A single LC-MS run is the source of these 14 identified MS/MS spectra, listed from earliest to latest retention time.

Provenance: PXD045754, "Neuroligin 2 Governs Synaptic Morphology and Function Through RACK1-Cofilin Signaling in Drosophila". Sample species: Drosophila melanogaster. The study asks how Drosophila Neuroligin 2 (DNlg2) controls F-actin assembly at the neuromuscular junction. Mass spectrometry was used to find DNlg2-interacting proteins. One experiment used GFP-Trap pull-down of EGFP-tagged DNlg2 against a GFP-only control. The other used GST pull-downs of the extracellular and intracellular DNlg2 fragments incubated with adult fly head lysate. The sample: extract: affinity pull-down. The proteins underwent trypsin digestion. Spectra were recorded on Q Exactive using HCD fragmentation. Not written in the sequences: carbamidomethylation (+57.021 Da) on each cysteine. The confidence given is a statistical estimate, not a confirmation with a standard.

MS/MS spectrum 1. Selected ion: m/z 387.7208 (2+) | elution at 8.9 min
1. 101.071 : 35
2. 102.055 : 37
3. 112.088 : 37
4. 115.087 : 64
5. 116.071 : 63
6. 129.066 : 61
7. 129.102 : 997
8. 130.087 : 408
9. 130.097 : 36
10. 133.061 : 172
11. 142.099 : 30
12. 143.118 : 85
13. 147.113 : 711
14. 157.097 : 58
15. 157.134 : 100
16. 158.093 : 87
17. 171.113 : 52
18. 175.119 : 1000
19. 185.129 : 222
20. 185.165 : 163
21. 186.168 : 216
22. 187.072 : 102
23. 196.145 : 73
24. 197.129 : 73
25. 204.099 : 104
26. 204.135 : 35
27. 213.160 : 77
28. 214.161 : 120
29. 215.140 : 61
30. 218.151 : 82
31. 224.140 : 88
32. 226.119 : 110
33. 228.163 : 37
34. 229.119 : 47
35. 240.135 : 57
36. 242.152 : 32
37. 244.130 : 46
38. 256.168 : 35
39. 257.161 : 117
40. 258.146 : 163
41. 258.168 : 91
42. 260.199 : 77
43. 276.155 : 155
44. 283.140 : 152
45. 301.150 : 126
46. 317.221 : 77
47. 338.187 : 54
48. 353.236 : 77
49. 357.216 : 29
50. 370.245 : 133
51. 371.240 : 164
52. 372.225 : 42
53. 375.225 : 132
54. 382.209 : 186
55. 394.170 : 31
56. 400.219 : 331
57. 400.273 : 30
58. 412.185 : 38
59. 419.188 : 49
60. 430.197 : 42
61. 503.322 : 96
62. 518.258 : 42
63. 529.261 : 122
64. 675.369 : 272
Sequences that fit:
1) VGDKVEK, probability 0.99
Mods: none | Error: -1.6 ppm | Share of listed intensity explained: 45% | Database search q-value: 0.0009 | Measured neutral mass: 773.427 Da | Residues whose order the peaks leave open: none
Peak identities:
147.113  y1
276.155  y2
375.225  y3
503.322  y4
675.369  y6
338.187  y6^2+
157.097  b2
400.219  b4
130.087  y1-NH3
258.146  y2-H2O
357.216  y3-H2O
382.209  b4-H2O
129.102  a2
244.130  a3
372.225  a4
229.119  int VE
301.150  int GDK
102.055  immonium E

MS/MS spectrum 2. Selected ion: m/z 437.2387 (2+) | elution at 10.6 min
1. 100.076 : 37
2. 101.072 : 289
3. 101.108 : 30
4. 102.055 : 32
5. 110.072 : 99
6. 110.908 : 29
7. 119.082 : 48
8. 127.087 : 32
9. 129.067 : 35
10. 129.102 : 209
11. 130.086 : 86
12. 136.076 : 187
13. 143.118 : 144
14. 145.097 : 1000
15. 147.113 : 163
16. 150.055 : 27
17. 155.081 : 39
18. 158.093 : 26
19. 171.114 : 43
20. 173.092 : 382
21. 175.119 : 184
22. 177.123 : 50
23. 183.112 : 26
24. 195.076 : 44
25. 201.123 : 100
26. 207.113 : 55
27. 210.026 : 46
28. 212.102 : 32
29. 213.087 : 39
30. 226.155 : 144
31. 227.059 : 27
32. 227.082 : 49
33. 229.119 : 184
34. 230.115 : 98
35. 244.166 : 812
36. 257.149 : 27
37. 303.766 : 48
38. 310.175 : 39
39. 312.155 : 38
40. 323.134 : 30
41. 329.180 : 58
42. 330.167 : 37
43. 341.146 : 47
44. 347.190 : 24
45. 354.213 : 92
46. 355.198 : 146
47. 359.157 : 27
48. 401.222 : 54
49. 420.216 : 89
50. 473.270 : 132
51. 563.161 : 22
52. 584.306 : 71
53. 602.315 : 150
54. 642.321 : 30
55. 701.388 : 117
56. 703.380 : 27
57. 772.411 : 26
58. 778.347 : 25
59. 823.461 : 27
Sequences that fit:
1) TAVETQPK, probability 0.99
Mods: none | Error: +2.9 ppm | Share of listed intensity explained: 75% | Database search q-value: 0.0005 | From protein: Multifunctional fusion protein (P5CDh1, Q8T3P0) | Measured neutral mass: 872.463 Da | Residues whose order the peaks leave open: T5-Q6
Peak identities:
147.113  y1
244.166  y2
473.270  y4
602.315  y5
701.388  y6
772.411  y7
173.092  b2
129.102  y1-H2O
130.086  y1-NH3
226.155  y2-H2O
354.213  y3-H2O
355.198  y3-NH3
584.306  y5-H2O
155.081  b2-H2O
145.097  a2
143.118  int AV-CO
171.114  int AV
201.123  int VE-CO
212.102  int TQ-H2O
229.119  int VE
230.115  int TQ
312.155  int VET-H2O
330.167  int VET
341.146  int ETQ-H2O
359.157  int ETQ
101.072  immonium Q
101.108  immonium K
102.055  immonium E

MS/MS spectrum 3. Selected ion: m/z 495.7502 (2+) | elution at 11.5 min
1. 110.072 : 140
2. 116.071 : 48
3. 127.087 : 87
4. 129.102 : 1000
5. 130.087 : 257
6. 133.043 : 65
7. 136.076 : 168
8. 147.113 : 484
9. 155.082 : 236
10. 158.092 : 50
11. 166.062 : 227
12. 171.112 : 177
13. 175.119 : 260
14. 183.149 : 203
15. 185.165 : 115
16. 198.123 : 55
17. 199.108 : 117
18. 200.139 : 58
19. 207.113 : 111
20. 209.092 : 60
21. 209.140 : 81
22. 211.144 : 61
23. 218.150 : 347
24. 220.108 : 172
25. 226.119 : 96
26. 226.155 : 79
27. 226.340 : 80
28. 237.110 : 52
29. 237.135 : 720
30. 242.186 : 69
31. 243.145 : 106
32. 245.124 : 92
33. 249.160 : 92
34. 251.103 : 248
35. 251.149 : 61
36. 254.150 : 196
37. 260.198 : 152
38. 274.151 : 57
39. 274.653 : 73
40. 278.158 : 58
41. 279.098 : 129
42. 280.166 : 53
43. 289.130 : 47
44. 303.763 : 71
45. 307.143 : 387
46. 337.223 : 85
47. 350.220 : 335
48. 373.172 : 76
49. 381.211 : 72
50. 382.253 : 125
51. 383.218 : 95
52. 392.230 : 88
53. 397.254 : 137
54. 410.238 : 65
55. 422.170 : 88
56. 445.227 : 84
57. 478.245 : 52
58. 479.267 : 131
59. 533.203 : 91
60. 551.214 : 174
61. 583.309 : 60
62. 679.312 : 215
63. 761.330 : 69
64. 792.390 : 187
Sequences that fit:
1) TPLKEDCK, probability 0.99
Mods: only the fixed ones | Error: +0.7 ppm | Share of listed intensity explained: 36% | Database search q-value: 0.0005 | Measured neutral mass: 989.486 Da | Residues whose order the peaks leave open: none
Peak identities:
147.113  y1
307.143  y2
422.170  y3
551.214  y4
679.312  y5
792.390  y6
445.227  y7^2+
199.108  b2
129.102  y1-H2O
130.087  y1-NH3
533.203  y4-H2O
171.112  a2
373.172  int KED
583.309  int PLKED
133.043  immonium C(cam)

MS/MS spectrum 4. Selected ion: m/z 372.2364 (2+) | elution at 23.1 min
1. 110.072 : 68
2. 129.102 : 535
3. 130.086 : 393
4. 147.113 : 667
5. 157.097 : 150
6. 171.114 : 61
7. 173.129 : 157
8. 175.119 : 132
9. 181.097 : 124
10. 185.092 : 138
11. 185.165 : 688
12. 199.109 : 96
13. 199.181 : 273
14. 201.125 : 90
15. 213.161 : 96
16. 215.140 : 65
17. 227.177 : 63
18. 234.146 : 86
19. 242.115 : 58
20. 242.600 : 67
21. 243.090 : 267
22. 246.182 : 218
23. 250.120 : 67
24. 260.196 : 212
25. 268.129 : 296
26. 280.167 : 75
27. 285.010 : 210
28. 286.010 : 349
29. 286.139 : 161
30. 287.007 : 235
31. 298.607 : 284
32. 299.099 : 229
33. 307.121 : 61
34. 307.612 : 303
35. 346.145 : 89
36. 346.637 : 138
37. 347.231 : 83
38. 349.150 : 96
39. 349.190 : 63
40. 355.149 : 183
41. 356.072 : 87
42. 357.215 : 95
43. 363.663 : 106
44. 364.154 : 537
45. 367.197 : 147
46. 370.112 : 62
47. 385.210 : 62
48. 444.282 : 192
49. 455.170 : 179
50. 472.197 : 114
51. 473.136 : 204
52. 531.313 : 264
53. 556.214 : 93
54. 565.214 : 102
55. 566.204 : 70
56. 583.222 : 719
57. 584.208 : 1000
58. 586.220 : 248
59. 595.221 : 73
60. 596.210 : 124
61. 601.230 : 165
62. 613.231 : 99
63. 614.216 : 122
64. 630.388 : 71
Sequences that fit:
1) LVSPTVK, probability 0.99
Mods: none | Error: -0.9 ppm | Share of listed intensity explained: 30% | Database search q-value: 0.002 | From protein: Eukaryotic translation initiation factor 2 subunit 1 (eIF2alpha, P41374) | Measured neutral mass: 742.458 Da | Residues whose order the peaks leave open: none
Peak identities:
147.113  y1
246.182  y2
347.231  y3
444.282  y4
531.313  y5
630.388  y6
213.161  b2
129.102  y1-H2O
130.086  y1-NH3
185.165  a2
268.129  int SPT-H2O
286.139  int SPT
385.210  int VSPT

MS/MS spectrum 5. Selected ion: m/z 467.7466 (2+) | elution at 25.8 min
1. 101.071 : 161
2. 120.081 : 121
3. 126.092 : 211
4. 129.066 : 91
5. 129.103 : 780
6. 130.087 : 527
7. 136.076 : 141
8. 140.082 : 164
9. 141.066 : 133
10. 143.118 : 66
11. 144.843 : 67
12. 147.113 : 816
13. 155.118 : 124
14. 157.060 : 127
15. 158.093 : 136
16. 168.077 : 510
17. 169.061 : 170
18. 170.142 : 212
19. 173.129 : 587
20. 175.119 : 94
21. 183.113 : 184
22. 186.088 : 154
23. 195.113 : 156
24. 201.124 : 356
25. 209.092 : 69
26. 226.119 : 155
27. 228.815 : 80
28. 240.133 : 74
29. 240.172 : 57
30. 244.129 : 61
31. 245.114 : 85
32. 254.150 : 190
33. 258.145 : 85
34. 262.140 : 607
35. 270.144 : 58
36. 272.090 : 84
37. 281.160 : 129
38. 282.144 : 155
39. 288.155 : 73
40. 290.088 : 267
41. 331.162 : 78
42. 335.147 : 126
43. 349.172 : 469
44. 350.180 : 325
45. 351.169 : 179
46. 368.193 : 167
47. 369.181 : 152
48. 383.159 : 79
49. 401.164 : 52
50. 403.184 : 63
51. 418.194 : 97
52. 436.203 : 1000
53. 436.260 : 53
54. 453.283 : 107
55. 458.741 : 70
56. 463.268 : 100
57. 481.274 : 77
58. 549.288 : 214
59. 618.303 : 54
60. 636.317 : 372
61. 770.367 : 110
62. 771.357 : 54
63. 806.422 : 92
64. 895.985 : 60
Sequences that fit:
1) QGLSISSDK, probability 0.99
Mods: none | Error: +2.1 ppm | Share of listed intensity explained: 70% | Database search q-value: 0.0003 | From protein: Leucine-rich PPR motif-containing protein, mitochondrial (bsf, Q9VJ86) | Measured neutral mass: 933.479 Da | Residues whose order the peaks leave open: none
Peak identities:
147.113  y1
262.140  y2
349.172  y3
436.203  y4
549.288  y5
636.317  y6
806.422  y8
186.088  b2
129.103  y1-H2O
130.087  y1-NH3
244.129  y2-H2O
245.114  y2-NH3
331.162  y3-H2O
418.194  y4-H2O
618.303  y6-H2O
168.077  b2-H2O
169.061  b2-NH3
281.160  b3-H2O
282.144  b3-NH3
368.193  b4-H2O
369.181  b4-NH3
481.274  b5-H2O
770.367  b8-H2O
771.357  b8-NH3
101.071  a1
158.093  a2
458.741  precursor-H2O^2+
173.129  int LS-CO
183.113  int LS-H2O
201.124  int LS
240.133  int GLS-H2O
258.145  int GLS
270.144  int SIS-H2O
288.155  int SIS
403.184  int ISSD

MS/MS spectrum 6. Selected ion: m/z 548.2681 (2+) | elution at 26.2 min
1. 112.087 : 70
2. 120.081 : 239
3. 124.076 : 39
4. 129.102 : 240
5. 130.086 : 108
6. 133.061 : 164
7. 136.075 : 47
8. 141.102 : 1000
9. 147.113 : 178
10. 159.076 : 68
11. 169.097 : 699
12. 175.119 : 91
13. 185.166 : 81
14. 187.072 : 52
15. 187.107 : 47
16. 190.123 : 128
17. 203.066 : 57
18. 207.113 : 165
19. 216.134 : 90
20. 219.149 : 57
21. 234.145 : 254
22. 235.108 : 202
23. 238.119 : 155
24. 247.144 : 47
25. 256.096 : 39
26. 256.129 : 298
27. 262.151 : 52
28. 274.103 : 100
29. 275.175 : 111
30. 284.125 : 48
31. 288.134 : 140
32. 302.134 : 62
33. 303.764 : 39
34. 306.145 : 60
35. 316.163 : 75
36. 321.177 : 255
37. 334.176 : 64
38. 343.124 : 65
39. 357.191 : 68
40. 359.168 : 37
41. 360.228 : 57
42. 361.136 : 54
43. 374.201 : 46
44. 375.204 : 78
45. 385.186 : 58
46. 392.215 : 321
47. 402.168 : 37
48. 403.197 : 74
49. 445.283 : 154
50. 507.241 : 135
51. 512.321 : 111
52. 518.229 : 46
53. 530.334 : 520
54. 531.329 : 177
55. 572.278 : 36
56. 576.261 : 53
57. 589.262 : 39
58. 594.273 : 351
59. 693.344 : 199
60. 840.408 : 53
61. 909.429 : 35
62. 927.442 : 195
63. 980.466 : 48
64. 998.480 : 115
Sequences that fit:
1) PASFVSDASSK, probability 0.90
2) APSFRCTEK, probability 0.05
Mods: none | Error: -2.5 ppm | Share of listed intensity explained: 75% | Measured neutral mass: 1094.522 Da | Residues whose order the peaks leave open: none
Peak identities (top candidate):
147.113  y1
234.145  y2
321.177  y3
392.215  y4
507.241  y5
594.273  y6
693.344  y7
840.408  y8
927.442  y9
998.480  y10
169.097  b2
256.129  b3
403.197  b4
129.102  y1-H2O
130.086  y1-NH3
216.134  y2-H2O
374.201  y4-H2O
576.261  y6-H2O
909.429  y9-H2O
980.466  y10-H2O
238.119  b3-H2O
385.186  b4-H2O
141.102  a2
375.204  a4
159.076  int AS
187.072  int DA
187.107  int VS
203.066  int SD
207.113  int SF-CO
219.149  int FV-CO
235.108  int SF
247.144  int FV
274.103  int SDA
284.125  int VSD-H2O
288.134  int ASF-H2O
302.134  int VSD
306.145  int ASF
316.163  int SFV-H2O
334.176  int SFV
361.136  int SDAS
120.081  immonium F

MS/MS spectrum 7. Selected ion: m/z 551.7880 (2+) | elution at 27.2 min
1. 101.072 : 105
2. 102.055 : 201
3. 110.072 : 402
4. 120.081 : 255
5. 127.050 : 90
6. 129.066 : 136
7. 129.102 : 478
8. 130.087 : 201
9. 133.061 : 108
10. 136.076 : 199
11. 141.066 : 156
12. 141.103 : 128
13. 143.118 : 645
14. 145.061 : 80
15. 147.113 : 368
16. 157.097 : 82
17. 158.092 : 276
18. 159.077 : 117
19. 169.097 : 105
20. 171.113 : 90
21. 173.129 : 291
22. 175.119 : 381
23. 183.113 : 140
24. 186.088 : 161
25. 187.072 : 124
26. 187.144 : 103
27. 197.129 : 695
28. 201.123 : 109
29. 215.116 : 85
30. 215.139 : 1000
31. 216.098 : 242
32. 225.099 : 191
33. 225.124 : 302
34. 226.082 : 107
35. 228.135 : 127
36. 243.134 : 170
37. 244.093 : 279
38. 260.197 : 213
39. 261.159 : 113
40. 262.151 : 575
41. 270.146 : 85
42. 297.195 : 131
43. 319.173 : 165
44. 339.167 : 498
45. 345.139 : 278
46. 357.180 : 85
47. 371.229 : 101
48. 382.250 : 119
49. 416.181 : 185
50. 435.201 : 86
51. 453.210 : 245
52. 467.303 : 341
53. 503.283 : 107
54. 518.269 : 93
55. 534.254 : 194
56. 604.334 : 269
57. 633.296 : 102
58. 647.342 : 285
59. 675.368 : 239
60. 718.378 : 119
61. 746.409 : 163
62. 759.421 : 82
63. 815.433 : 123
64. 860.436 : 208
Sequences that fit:
1) ELNAATNEIK, probability 0.99
Mods: none | Error: -4.7 ppm | Share of listed intensity explained: 35% | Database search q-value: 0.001 | Measured neutral mass: 1101.561 Da | Residues whose order the peaks leave open: E1-L2, N7-E8
Peak identities:
147.113  y1
260.197  y2
503.283  y4
604.334  y5
675.368  y6
746.409  y7
243.134  b2
357.180  b3
129.102  y1-H2O
130.087  y1-NH3
371.229  y3-H2O
225.124  b2-H2O
339.167  b3-H2O
102.055  a1
215.139  a2
345.139  int TNE
416.181  int ATNE

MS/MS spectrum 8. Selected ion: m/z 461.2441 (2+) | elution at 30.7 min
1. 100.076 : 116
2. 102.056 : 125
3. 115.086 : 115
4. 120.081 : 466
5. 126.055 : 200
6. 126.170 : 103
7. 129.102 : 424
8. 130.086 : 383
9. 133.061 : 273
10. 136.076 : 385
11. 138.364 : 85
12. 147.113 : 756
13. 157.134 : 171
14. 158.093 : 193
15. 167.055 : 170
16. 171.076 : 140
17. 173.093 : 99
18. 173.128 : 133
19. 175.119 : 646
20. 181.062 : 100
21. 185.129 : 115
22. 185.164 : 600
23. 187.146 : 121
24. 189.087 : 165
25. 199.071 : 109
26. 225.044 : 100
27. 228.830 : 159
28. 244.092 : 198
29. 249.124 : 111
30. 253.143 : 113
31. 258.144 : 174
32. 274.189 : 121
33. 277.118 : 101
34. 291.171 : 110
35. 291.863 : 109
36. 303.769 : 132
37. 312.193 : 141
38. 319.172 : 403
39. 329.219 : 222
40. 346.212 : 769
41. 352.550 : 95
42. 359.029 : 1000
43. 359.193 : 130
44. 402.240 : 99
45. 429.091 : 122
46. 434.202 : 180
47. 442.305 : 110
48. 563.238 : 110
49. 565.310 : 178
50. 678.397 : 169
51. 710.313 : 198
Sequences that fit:
1) DQLYQVR, probability 0.98
Mods: none | Error: +2.2 ppm | Share of listed intensity explained: 17% | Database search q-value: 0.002 | From protein: Uncharacterized protein, isoform C (Dmel\CG9784, M9PHS8) | Measured neutral mass: 920.474 Da | Residues whose order the peaks leave open: D1-Q2
Peak identities:
175.119  y1
274.189  y2
402.240  y3
565.310  y4
678.397  y5
244.092  b2
158.093  y1-NH3
136.076  immonium Y

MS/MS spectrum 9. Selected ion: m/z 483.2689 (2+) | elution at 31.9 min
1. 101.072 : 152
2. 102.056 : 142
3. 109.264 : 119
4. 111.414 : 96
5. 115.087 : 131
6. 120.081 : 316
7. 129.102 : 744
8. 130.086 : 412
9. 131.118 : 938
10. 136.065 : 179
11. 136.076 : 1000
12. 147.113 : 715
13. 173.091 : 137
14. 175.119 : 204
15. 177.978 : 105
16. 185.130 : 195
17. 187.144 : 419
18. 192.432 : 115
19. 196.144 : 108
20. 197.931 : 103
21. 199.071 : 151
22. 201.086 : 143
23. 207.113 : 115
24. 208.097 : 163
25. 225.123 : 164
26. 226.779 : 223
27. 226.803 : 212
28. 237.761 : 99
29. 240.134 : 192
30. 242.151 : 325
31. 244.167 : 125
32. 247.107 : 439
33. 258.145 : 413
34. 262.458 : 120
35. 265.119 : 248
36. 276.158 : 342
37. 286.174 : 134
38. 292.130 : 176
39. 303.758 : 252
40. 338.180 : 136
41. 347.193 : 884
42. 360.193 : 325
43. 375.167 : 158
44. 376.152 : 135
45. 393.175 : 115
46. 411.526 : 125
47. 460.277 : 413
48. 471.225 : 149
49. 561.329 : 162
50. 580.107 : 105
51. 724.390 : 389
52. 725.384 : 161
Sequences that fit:
1) IQYTIAEK, probability 0.99
Mods: none | Error: +0.3 ppm | Share of listed intensity explained: 49% | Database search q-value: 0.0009 | From protein: ATP-binding cassette sub-family D member 3 (Abcd3, Q9VWC8) | Measured neutral mass: 964.523 Da | Residues whose order the peaks leave open: I1-Q2
Peak identities:
147.113  y1
276.158  y2
347.193  y3
460.277  y4
561.329  y5
724.390  y6
242.151  b2
129.102  y1-H2O
130.086  y1-NH3
258.145  y2-H2O
225.123  b2-NH3
286.174  int TIA
375.167  int QYT-H2O
393.175  int QYT
101.072  immonium Q
102.056  immonium E
136.076  immonium Y

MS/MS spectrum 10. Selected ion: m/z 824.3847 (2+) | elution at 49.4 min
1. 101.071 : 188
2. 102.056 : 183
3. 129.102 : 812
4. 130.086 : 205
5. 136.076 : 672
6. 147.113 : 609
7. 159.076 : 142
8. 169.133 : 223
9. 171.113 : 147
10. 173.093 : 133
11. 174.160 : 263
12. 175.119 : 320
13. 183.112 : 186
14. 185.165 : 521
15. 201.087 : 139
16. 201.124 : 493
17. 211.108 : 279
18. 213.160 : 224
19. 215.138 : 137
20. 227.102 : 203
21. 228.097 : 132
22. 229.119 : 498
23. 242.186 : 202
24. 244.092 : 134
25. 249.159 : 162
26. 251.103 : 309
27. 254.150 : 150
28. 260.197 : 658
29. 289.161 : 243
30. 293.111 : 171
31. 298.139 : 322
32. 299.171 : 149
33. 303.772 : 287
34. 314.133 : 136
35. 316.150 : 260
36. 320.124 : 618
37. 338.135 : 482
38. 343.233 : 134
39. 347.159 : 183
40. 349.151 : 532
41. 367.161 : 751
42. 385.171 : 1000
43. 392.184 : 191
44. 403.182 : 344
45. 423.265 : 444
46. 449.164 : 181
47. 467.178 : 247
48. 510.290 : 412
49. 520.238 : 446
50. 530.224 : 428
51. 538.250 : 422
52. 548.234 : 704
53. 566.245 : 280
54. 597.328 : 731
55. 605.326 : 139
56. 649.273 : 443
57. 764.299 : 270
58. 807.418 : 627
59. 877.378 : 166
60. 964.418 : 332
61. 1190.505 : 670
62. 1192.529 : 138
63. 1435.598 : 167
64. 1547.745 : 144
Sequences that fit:
1) VLGTSPESIDCAENR, probability 0.99
Mods: only the fixed ones | Error: -1.3 ppm | Share of listed intensity explained: 17% | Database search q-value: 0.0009 | From protein: Multifunctional protein r (r, P05990) | Measured neutral mass: 1646.755 Da | Residues whose order the peaks leave open: V1-L2, G3-S5, P6-E7, C11-E13
Peak identities:
175.119  y1
289.161  y2
649.273  y5
764.299  y6
877.378  y7
964.418  y8
1190.505  y10
1435.598  y13
213.160  b2
185.165  a2
242.186  a3
102.056  immonium E

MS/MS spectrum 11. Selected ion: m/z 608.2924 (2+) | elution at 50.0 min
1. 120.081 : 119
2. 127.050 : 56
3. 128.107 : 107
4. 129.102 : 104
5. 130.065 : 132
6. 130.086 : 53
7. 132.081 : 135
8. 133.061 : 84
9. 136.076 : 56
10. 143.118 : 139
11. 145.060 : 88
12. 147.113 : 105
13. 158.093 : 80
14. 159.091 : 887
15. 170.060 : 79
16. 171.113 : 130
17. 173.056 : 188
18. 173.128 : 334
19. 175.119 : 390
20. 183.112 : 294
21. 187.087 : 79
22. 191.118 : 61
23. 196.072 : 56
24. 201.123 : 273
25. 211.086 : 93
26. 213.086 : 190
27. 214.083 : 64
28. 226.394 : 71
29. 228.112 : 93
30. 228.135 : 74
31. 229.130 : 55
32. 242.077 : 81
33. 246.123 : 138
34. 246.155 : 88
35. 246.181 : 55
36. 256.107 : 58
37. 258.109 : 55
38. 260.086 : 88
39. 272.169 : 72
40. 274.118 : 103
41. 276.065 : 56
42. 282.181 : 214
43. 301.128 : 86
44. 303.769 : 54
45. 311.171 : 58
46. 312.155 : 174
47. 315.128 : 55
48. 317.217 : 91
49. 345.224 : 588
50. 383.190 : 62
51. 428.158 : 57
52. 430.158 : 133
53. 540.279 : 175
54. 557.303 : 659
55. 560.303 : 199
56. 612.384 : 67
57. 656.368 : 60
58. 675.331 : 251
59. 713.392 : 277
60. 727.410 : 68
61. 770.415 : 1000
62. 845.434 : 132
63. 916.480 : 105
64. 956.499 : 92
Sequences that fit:
1) DCNVDVQLPR, probability 0.90
Mods: only the fixed ones | Error: -0.9 ppm | Share of listed intensity explained: 7% | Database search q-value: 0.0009 | Measured neutral mass: 1214.570 Da | Residues whose order the peaks leave open: D1-C2, N3-V4, V6-L8
Peak identities:
175.119  y1
272.169  y2
612.384  y5
727.410  y6
276.065  b2
158.093  y1-NH3

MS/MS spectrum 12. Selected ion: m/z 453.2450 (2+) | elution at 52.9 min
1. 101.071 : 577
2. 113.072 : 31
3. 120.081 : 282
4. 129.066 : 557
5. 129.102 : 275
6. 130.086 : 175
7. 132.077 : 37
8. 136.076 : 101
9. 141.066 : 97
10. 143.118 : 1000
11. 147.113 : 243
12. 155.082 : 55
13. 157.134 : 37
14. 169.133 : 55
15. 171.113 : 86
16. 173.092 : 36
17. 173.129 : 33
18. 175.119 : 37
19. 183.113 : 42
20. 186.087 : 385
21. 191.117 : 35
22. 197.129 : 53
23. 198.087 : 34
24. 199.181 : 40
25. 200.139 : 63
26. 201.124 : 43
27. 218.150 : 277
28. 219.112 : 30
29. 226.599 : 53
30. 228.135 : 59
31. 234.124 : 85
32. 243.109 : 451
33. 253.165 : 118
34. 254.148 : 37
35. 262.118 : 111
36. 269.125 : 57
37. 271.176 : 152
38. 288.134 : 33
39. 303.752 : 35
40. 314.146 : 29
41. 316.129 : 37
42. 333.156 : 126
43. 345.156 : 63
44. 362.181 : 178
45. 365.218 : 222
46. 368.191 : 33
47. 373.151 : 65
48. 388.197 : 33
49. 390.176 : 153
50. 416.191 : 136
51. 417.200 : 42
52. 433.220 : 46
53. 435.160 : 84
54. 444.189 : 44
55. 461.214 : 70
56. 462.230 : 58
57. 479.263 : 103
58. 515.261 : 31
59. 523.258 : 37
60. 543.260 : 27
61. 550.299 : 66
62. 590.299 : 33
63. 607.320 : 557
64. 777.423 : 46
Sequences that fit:
1) GAGIGANFAK, probability 0.99
Mods: none | Error: -1.3 ppm | Share of listed intensity explained: 75% | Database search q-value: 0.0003 | From protein: Large ribosomal subunit protein eL13 (RpL13, P41126) | Measured neutral mass: 904.475 Da | Residues whose order the peaks leave open: G1-A2
Peak identities:
147.113  y1
218.150  y2
365.218  y3
479.263  y4
550.299  y5
607.320  y6
777.423  y8
129.066  b2
186.087  b3
129.102  y1-H2O
130.086  y1-NH3
200.139  y2-H2O
201.124  y2-NH3
462.230  y4-NH3
590.299  y6-NH3
523.258  b7-H2O
101.071  a2
143.118  int GI-CO
171.113  int GI
191.117  int FA-CO
219.112  int FA
228.135  int GIG
234.124  int NF-CO
243.109  int GAN
262.118  int NF
333.156  int ANF
390.176  int GANF
120.081  immonium F

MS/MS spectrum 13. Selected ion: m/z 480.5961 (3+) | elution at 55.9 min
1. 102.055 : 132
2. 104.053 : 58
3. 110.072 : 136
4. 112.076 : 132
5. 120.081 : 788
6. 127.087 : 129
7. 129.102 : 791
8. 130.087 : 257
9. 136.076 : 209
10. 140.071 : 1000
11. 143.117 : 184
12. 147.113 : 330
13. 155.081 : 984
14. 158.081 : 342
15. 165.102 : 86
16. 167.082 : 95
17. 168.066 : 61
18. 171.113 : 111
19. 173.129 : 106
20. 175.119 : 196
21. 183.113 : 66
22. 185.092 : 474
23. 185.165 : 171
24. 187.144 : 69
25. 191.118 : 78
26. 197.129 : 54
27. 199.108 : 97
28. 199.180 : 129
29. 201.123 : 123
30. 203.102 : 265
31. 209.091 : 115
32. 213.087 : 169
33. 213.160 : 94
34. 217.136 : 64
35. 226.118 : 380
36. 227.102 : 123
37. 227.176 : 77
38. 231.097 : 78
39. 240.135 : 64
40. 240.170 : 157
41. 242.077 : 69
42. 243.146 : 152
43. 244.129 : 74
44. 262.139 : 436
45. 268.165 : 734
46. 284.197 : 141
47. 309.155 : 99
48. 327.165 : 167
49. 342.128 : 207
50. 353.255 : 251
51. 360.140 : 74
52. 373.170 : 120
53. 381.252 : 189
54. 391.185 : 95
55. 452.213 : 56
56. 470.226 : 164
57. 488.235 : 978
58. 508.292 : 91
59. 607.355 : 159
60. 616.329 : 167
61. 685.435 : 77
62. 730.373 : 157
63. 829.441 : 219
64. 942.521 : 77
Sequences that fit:
1) ETPGLIVNKPEDK, probability 0.99
Mods: none | Error: -0.2 ppm | Share of listed intensity explained: 42% | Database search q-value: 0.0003 | Measured neutral mass: 1438.766 Da | Residues whose order the peaks leave open: E1-T2, P3-L5
Peak identities:
147.113  y1
262.139  y2
391.185  y3
488.235  y4
616.329  y5
730.373  y6
829.441  y7
942.521  y8
231.097  b2
129.102  y1-H2O
130.087  y1-NH3
244.129  y2-H2O
373.170  y3-H2O
470.226  y4-H2O
213.087  b2-H2O
102.055  a1
203.102  a2
268.165  int PGL
284.197  int GLI
342.128  int PED
381.252  int PGLI

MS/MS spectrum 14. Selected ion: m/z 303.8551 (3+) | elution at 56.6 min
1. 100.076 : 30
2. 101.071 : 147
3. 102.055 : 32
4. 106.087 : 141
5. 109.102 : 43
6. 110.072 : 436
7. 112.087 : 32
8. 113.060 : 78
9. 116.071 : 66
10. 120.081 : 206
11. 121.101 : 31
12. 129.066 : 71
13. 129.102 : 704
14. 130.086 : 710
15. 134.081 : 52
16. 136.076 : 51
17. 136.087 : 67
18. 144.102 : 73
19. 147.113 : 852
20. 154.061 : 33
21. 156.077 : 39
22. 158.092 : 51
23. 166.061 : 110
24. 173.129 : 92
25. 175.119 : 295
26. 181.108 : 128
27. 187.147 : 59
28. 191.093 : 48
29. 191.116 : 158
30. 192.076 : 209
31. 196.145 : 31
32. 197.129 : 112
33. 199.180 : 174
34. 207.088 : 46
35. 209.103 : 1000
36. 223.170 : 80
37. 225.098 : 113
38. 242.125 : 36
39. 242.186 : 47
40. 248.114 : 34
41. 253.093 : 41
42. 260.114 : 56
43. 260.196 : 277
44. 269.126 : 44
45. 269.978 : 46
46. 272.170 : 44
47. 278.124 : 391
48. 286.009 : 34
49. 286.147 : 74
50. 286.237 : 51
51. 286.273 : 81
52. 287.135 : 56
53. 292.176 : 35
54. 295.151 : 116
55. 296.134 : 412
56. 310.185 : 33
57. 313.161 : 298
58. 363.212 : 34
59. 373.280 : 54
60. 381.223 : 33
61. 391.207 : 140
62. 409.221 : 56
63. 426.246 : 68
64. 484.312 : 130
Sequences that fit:
1) AHSIQIIK, probability 0.99
Mods: none | Error: -1.0 ppm | Share of listed intensity explained: 61% | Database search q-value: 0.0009 | From protein: Large ribosomal subunit protein eL20 (RpL18A, P41093) | Measured neutral mass: 908.543 Da | Residues whose order the peaks leave open: A1-H2
Peak identities:
147.113  y1
260.196  y2
373.280  y3
209.103  b2
296.134  b3
409.221  b4
129.102  y1-H2O
130.086  y1-NH3
242.186  y2-H2O
484.312  y4-NH3
191.093  b2-H2O
278.124  b3-H2O
391.207  b4-H2O
181.108  a2
381.223  a4
207.088  int HS-H2O
225.098  int HS
101.071  immonium Q
110.072  immonium H